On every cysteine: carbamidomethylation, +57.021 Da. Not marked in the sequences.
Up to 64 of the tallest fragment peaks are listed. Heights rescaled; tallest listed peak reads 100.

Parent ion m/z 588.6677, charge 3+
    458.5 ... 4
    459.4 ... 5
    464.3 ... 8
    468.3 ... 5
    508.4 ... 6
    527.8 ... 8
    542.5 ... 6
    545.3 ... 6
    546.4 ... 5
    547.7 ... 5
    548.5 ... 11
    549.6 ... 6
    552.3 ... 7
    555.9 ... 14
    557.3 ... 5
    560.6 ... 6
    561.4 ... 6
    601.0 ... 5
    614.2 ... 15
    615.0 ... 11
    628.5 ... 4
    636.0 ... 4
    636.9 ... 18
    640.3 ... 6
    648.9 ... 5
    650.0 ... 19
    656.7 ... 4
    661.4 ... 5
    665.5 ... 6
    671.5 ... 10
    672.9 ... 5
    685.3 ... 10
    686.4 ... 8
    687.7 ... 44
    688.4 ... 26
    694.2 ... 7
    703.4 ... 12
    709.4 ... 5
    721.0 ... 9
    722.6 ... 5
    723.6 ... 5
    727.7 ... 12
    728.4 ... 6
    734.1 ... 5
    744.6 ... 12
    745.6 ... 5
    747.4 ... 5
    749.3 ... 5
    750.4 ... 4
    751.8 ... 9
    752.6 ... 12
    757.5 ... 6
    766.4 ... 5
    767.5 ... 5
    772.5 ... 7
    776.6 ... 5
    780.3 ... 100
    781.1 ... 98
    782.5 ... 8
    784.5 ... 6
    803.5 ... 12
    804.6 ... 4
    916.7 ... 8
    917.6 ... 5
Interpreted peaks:
y6: 803.5
y7: 916.7
y11++: 687.7
y13++: 751.8
y14++: 780.3
b13++: 685.3
y6 iso1: 804.6
y7 iso1: 917.6
Best match: GM[Oxidation]GGAFVLVLYDEIK[Label:2H(4)]K[Label:2H(4)]
Confidence in the match: low, 50%
Lower-ranked matches: GM[Oxidation]GGAFVLVLYDELK[Label:2H(4)]K[Label:2H(4)] (low, 50%)
The I/L forms fit the peaks equally well.
Measured neutral mass: 1762.981 Da

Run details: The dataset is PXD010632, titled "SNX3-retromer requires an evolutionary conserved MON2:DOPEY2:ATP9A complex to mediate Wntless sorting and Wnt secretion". Organism: Homo sapiens. Recorded for this sample: strain: RPE-1; material: cell lysate; extract: GFP nanotrap immunoprecipitation; silac channels: GFP (light), GFP-SNX3 (medium), GFP-SNX12 (heavy). Proteolysis was carried out with trypsin. How were the spectra acquired? On LTQ Orbitrap Velos, using CID. The fragment scans are low resolution (about ±0.5 m/z).